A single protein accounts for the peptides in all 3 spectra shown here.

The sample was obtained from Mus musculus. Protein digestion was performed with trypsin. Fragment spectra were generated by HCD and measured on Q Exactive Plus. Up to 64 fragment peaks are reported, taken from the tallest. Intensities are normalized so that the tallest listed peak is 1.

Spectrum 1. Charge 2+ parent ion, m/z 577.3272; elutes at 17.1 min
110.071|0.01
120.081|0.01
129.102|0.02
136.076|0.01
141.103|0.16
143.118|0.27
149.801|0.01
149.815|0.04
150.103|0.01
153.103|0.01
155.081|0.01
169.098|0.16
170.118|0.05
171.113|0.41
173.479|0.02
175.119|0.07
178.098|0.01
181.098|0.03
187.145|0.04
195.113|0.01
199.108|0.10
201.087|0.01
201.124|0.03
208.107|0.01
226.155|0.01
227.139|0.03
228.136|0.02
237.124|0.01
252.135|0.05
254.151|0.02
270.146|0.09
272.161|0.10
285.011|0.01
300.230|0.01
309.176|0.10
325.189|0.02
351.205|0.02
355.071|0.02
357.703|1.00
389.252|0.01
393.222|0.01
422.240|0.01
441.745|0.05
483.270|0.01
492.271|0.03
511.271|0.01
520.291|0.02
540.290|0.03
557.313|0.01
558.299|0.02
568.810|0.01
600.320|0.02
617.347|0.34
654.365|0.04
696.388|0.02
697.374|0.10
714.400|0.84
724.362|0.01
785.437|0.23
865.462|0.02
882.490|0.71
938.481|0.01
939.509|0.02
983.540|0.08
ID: AVTPAPPMK[hydroxyisobutyryl]R
Match confidence: strong
Assignments: 175.119 (y1+), 389.252 (y2+), 520.291 (y3+), 617.347 (y4+), 714.400 (y5+), 357.703 (y5++), 785.437 (y6+), 393.222 (y6++), 882.490 (y7+), 441.745 (y7++), 983.540 (y8+), 492.271 (y8++), 171.113 (b2+), 272.161 (b3+), 600.320 (y4-NH3+), 697.374 (y5-NH3+), 865.462 (y7-NH3+), 483.270 (y8-H2O++), 153.103 (b2-H2O+), 254.151 (b3-H2O+), 351.205 (b4-H2O+), 422.240 (b5-H2O+), 143.118 (a2+), 568.810 (precursor-NH3++), 141.103 (internal PA-CO), 169.098 (internal PA), 181.098 (internal TP-H2O), 195.113 (internal PP), 199.108 (internal TP), 201.124 (internal VT), 252.135 (internal TPA-H2O), 270.146 (internal TPA), 540.290 (internal PPMK[hydroxyisobutyryl])

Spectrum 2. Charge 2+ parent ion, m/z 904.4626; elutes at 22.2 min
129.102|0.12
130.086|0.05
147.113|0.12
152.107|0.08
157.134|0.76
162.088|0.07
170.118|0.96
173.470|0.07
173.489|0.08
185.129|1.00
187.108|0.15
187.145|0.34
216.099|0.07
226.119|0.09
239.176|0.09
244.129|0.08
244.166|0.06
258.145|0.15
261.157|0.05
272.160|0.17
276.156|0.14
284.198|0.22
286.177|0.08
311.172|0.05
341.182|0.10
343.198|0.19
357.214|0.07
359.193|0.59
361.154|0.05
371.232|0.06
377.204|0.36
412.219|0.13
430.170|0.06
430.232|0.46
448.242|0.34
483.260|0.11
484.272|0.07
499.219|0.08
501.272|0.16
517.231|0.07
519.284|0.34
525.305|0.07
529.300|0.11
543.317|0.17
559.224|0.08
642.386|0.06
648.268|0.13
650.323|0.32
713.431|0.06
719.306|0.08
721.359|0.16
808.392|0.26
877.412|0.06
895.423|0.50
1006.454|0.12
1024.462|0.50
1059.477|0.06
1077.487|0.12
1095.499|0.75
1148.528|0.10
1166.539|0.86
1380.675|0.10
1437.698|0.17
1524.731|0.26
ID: ALVSGK[hydroxyisobutyryl]AAESSAMAATEK
Match confidence: strong
Assignments: 147.113 (y1+), 276.156 (y2+), 377.204 (y3+), 448.242 (y4+), 519.284 (y5+), 650.323 (y6+), 721.359 (y7+), 808.392 (y8+), 895.423 (y9+), 1024.462 (y10+), 1095.499 (y11+), 1166.539 (y12+), 1380.675 (y13+), 1437.698 (y14+), 1524.731 (y15+), 185.129 (b2+), 284.198 (b3+), 371.232 (b4+), 642.386 (b6+), 713.431 (b7+), 129.102 (y1-H2O+), 130.086 (y1-NH3+), 258.145 (y2-H2O+), 359.193 (y3-H2O+), 430.232 (y4-H2O+), 501.272 (y5-H2O+), 877.412 (y9-H2O+), 1006.454 (y10-H2O+), 1077.487 (y11-H2O+), 1148.528 (y12-H2O+), 157.134 (a2+), 187.108 (internal VS), 226.119 (internal VSG-H2O), 244.129 (internal VSG), 244.166 (internal GK[hydroxyisobutyryl]-CO), 272.160 (internal GK[hydroxyisobutyryl]), 286.177 (internal K[hydroxyisobutyryl]A), 343.198 (internal GK[hydroxyisobutyryl]A), 357.214 (internal K[hydroxyisobutyryl]AA), 361.154 (internal SAMA)

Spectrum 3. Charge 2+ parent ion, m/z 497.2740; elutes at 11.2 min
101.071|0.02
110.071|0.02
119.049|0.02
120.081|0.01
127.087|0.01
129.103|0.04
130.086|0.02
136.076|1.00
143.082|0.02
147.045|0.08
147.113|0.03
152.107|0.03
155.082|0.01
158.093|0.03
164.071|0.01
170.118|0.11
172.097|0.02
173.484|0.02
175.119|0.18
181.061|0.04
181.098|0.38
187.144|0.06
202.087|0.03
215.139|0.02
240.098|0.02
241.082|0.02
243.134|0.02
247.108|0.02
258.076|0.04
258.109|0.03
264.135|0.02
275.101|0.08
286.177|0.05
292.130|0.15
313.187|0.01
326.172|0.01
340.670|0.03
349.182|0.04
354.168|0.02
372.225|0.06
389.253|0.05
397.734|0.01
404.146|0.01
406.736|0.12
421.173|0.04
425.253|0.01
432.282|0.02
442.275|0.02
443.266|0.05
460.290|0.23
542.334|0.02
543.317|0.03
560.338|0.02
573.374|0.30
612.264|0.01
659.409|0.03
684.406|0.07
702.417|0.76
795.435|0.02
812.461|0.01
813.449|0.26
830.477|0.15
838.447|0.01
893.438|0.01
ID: YQEIAK[hydroxyisobutyryl]R
Match confidence: strong
Assignments: 175.119 (y1+), 389.253 (y2+), 460.290 (y3+), 573.374 (y4+), 702.417 (y5+), 830.477 (y6+), 292.130 (b2+), 421.173 (b3+), 158.093 (y1-NH3+), 372.225 (y2-NH3+), 443.266 (y3-NH3+), 684.406 (y5-H2O+), 812.461 (y6-H2O+), 813.449 (y6-NH3+), 406.736 (y6-H2O++), 275.101 (b2-NH3+), 404.146 (b3-NH3+), 264.135 (a2+), 215.139 (internal EI-CO), 240.098 (internal QE-H2O), 243.134 (internal EI), 258.109 (internal QE), 286.177 (internal AK[hydroxyisobutyryl]), 101.071 (immonium Q), 136.076 (immonium Y)

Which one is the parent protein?
NADH dehydrogenase [ubiquinone] 1 alpha subcomplex subunit 7 (Ndufa7, Q9Z1P6).

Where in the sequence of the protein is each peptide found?
YQEIAKR (28-34), ALVSGKAAESSAMAATEK (75-92), AVTPAPPMKR (94-103).

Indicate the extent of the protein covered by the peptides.
31% coverage, from 35 of 113 residues.